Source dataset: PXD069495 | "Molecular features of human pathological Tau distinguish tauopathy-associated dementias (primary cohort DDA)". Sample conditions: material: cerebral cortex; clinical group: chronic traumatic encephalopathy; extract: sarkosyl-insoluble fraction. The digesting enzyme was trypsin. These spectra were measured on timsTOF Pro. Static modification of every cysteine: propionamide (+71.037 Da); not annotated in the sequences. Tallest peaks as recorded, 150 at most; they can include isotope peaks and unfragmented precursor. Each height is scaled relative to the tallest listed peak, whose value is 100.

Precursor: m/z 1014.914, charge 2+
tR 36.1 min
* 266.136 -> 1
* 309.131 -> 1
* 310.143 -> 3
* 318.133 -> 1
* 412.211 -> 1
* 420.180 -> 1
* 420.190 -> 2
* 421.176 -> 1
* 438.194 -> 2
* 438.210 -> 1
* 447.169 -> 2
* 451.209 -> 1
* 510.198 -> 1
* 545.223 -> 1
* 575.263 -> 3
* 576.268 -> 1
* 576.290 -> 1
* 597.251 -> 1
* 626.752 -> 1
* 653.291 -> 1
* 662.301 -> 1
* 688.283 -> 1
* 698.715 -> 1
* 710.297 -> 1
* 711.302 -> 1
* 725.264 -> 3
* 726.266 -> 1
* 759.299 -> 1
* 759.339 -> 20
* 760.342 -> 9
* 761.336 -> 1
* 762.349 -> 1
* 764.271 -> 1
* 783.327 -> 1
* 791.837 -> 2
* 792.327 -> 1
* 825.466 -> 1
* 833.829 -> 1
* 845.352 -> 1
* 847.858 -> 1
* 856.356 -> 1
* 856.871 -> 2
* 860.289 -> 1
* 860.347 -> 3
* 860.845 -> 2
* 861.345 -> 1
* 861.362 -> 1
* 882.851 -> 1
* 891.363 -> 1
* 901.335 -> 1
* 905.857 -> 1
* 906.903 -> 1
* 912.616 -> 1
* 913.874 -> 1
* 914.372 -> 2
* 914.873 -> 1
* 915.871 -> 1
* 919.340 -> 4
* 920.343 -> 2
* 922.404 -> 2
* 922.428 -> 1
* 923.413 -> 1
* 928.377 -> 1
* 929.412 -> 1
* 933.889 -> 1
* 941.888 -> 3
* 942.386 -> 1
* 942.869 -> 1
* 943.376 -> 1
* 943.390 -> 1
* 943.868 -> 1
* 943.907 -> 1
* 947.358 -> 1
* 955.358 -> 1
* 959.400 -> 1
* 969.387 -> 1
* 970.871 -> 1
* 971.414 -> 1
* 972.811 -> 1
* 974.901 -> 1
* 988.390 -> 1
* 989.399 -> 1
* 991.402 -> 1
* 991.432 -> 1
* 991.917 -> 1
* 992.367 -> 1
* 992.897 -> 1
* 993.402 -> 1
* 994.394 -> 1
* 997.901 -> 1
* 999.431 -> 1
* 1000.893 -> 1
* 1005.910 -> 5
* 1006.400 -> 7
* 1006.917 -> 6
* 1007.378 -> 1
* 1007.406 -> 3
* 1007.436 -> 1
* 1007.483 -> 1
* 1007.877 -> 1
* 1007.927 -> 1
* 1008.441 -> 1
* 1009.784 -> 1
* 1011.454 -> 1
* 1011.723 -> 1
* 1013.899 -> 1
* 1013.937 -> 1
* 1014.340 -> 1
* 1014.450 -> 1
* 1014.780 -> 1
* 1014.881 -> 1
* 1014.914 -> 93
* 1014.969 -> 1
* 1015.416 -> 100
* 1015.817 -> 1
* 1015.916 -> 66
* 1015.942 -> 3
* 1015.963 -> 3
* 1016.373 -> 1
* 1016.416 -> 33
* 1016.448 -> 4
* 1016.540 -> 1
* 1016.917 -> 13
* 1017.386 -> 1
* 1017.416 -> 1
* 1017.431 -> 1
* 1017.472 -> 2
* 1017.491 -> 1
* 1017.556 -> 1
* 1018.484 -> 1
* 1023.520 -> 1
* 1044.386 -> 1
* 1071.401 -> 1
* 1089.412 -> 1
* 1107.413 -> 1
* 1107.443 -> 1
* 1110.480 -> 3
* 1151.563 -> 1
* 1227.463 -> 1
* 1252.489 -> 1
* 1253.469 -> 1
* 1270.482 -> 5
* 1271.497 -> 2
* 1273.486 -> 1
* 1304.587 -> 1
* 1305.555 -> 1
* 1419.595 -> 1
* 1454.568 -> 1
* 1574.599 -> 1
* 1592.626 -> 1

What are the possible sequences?
- TTDEYDGHSTYPSHQYQ (99%)

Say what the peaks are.
y2 310.143 | y3 438.194 | y4 575.263 | y5 662.301 | y6 759.339 | y7 922.404 | y9 1110.480 | y11 1304.587 | y12 1419.595 | y12(2+) 710.297 | y13(2+) 791.837 | y14(2+) 856.356 | y15(2+) 913.874 | b3 318.133 | b4 447.169 | b6 725.264 | b8 919.340 | b10 1107.413 | b11 1270.482 | b13 1454.568 | b15(2+) 860.347 | b16(2+) 941.888 | y3-18 420.190 | y3-17 421.176 | y13-17(2+) 783.327 | b7-18 764.271 | b8-18 901.335 | b10-18 1089.412 | b11-18 1252.489 | b11-18(2+) 626.752 | p-18(2+) 1005.910 | p-17(2+) 1006.400 | p(2+) 1014.914 | y4 isotope 576.268 | b6 isotope 726.266 | y6 isotope 760.342 | b15(2+) isotope 860.845 | b15(2+) 2nd isotope 861.345 | y15(2+) isotope 914.372 | y15(2+) 2nd isotope 914.873 | b8 isotope 920.343 | y7 isotope 923.413 | b16(2+) isotope 942.386 | p(2+) isotope 1015.416 | p(2+) 2nd isotope 1015.916

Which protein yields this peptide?
Flavin reductase (NADPH) (BLVRB, P30043), residues 190 to 206.

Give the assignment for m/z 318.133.
Assignment for m/z 318.133: b3, i.e. the first 3 residues (TTD), charge 1+.

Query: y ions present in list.
y2, y3, y4, y5, y6, y7, y9, y11, y12, y13, y14 and y15.